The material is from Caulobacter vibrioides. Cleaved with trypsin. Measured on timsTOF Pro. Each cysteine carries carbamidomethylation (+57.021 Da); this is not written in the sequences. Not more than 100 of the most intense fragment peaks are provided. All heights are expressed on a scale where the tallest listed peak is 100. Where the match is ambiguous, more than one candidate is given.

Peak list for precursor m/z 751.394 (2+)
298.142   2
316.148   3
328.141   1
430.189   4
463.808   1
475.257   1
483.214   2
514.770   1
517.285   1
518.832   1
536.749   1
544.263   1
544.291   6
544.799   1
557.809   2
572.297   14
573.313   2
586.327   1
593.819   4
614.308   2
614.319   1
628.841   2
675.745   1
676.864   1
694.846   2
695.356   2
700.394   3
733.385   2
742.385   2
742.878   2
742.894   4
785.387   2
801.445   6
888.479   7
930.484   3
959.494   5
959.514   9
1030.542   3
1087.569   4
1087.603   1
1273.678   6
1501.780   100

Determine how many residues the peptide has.
Residues: 16.

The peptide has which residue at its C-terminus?
The residue is lysine (K).

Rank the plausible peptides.
IDSVGAASTKPPSGSK 0.99

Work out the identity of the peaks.
b3-H2O = 298.14, b3 = 316.15, y5 = 475.26, y12^2+ = 544.29, y6 = 572.30, y13^2+ = 593.82, b7 = 614.32, y15^2+ = 694.85, y7 = 700.39, precursor-H2O^2+ = 742.39, precursor-NH3^2+ = 742.88, y8 = 801.45, y9 = 888.48, b10 = 930.48, y10 = 959.51, y11 = 1030.54, y12 = 1087.57, y14 = 1273.68, precursor = 1501.78

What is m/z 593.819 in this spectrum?
The annotation at m/z 593.819 is y13^2+, which stands for the last 13 residues (VGAASTKPPSGSK), charge 2+.

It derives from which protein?
Outer membrane protein TolC, putative (CC_1318, Q9A8N5), residues 468 to 483.

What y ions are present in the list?
y5, y6, y7, y8, y9, y10, y11, y12, y13, y14 and y15.